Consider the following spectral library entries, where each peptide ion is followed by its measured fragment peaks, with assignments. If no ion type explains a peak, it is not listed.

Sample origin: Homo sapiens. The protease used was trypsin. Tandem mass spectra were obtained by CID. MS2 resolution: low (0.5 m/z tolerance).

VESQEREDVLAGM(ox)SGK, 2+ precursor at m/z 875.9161
495.31 229 y5
566.36 224 y6
679.46 209 y7
762.11 982 y14++
778.45 537 y8
779.64 119 y8 iso1
867.08 268 p-H2O++
973.42 999 b8
974.49 198 b8 iso1
1072.48 468 b9
1073.56 168 b9 iso1
1185.66 675 b10
1186.64 330 b10 iso1
1256.66 762 b11
1257.66 421 b11 iso1
1313.69 223 b12
Certainty: confident, 99%

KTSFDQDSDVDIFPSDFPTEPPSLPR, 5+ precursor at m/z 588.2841
333.70 999 y6++
411.84 116 b7++
455.33 199 b8++ or y4-NH3
512.82 122 b9++
569.31 399 y5
579.48 696 b5
666.50 214 y6
676.56 606 b12++
707.53 108 b6
720.64 519 y13++
749.84 378 b13++
Certainty: confident, 99%